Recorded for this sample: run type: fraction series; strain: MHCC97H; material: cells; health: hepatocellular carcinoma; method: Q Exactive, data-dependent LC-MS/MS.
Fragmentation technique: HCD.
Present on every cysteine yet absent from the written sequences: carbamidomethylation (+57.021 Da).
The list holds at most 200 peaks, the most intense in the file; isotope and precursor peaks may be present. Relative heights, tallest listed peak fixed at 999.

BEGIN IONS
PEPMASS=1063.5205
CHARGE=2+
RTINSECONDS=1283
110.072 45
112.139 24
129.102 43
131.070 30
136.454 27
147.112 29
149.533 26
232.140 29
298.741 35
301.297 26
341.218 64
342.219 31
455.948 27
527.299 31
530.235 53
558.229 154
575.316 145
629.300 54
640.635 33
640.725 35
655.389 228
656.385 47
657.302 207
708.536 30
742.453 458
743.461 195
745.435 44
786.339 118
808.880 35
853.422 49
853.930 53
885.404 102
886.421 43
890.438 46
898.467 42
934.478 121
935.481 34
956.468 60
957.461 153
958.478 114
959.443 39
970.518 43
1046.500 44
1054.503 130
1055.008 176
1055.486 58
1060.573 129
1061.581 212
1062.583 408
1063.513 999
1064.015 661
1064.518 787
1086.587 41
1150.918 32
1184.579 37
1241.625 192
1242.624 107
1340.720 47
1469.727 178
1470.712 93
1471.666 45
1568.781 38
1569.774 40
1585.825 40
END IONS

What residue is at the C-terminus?
K, that is, lysine.

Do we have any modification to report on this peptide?
Modifications to report: none.

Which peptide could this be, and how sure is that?
FGTDHVEVGSQAGADGTRPPK (prob. 0.99)

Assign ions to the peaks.
110.072 (imm. H) | 129.102 (y1-H2O) | 147.112 (y1) | 341.218 (y3) | 342.219 (y3 isotope) | 530.235 (a5) | 558.229 (b5) | 629.300 (a6) | 655.389 (y6) | 657.302 (b6) | 786.339 (b7) | 853.422 (y17 2+) | 853.930 (y17 2+ isotope) | 885.404 (b8) | 898.467 (y9) | 1054.503 (p-H2O 2+) | 1055.008 (p-H2O 2+ isotope) | 1063.513 (p 2+) | 1064.015 (p 2+ isotope) | 1064.518 (p 2+ 2nd isotope) | 1184.579 (y12) | 1241.625 (y13) | 1242.624 (y13 isotope) | 1469.727 (y15) | 1471.666 (b15) | 1568.781 (y16) | 1569.774 (y16 isotope)

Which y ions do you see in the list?
y1, y3, y6, y9, y12, y13, y15, y16 and y17.

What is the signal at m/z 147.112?
m/z 147.112 = y1; the last residue (K), charge 1+.

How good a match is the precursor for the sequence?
+3.6 ppm, based on a calculated m/z of 1063.5167.

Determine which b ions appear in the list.
b5, b6, b7, b8 and b15.